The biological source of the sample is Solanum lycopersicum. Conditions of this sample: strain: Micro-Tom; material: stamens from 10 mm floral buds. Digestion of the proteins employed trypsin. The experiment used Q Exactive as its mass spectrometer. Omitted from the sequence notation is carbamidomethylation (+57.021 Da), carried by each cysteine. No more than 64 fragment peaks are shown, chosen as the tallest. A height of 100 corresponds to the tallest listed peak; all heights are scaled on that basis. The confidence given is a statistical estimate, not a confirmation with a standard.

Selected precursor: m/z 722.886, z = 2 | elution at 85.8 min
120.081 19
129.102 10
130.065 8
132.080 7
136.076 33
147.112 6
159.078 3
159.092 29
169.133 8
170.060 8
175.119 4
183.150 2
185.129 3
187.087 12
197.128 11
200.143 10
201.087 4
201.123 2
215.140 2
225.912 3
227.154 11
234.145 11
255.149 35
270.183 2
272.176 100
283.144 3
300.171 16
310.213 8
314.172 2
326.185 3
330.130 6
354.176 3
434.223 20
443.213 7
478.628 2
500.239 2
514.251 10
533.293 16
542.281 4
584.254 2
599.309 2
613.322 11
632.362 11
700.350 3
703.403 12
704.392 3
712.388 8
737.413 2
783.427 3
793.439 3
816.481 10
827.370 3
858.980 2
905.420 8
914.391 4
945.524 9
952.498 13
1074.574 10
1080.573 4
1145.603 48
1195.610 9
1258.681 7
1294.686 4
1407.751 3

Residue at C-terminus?
Lysine, K.

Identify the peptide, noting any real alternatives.
WIAEELAVVAESK
Confidence in the match: 0.99

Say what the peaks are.
129.102 is y1-H2O, 147.112 is y1, 159.092 is Imm-W, 185.129 is internal IA, 201.087 is internal AE, 234.145 is y2, 270.183 is internal AVV, 272.176 is a2, 300.171 is b2, 314.172 is internal IAE, 330.130 is internal AEE, 434.223 is y4, 443.213 is internal IAEE, 533.293 is y5, 632.362 is y6, 703.403 is y7, 816.481 is y8, 945.524 is y9, 1074.574 is y10, 1145.603 is y11, 1258.681 is y12

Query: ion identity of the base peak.
m/z 272.176 represents a2, namely the first 2 residues (WI), charge 1+, minus CO.